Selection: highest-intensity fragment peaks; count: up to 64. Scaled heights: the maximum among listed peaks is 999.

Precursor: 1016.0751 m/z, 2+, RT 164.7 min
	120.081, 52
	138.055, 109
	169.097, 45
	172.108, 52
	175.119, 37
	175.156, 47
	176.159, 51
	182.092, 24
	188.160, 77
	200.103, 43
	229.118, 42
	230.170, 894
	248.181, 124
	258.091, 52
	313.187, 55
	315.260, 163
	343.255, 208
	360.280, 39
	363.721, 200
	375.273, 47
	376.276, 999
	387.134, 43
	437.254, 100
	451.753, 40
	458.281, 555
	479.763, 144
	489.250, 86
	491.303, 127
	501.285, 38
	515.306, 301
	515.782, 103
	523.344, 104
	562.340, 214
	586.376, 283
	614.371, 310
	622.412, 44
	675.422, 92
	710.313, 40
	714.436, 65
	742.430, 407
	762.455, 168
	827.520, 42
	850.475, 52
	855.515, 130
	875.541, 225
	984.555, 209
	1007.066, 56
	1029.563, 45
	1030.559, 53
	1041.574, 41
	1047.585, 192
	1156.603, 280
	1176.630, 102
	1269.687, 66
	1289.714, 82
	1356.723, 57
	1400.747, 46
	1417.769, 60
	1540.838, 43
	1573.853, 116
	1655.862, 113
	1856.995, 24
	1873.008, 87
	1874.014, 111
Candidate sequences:
  [TMT6plex]-LDGVQLEGDLSLADK[TMT6plex], high, 99%
Formula: C83[13C]8H153N19[15N]2O30 | Precursor mass error: +2.7 ppm | Backbone bonds with an ion: 14 of 14 | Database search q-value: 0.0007 | Protein match: Protein AHNAK2 (AHNAK2, Q8IVF2) | Protein positions: 4110-4124 | Order not shown by the fragments: none
Fragment ions: 229.12: int DL, 230.17: intact tag, 315.26: a1, 343.26: b1, 376.28: y1, 458.28: b2, 491.30: y2, 515.31: b3, 515.78: y8-NH3^2, 562.34: y3, 586.38: a4, 614.37: b4, 675.42: y4, 714.44: a5, 742.43: b5, 762.46: y5, 827.52: a6, 855.52: b6, 875.54: y6, 984.56: b7, 1007.07: precursor-H2O^2, 1030.56: y8-NH3, 1041.57: b8, 1047.59: y8, 1156.60: b9, 1176.63: y9, 1269.69: b10, 1289.71: y10, 1356.72: b11, 1400.75: y11-NH3, 1417.77: y11, 1540.84: b13, 1573.85: y13, 1655.86: b14

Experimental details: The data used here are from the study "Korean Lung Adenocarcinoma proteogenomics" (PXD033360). The biological material was derived from Homo sapiens. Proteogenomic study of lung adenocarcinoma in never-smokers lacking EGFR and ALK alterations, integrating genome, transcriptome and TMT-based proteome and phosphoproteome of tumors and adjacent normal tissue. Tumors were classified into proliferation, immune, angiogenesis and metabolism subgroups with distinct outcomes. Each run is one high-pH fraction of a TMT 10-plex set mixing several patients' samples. Sample conditions: material: lung tissue; clinical group: never-smoker lung adenocarcinoma without EGFR or ALK alteration; extract: tryptic peptides, high-pH reversed-phase fraction, global proteome; fraction: 9. For digestion, trypsin was used. How were the spectra acquired? On Q Exactive, using HCD.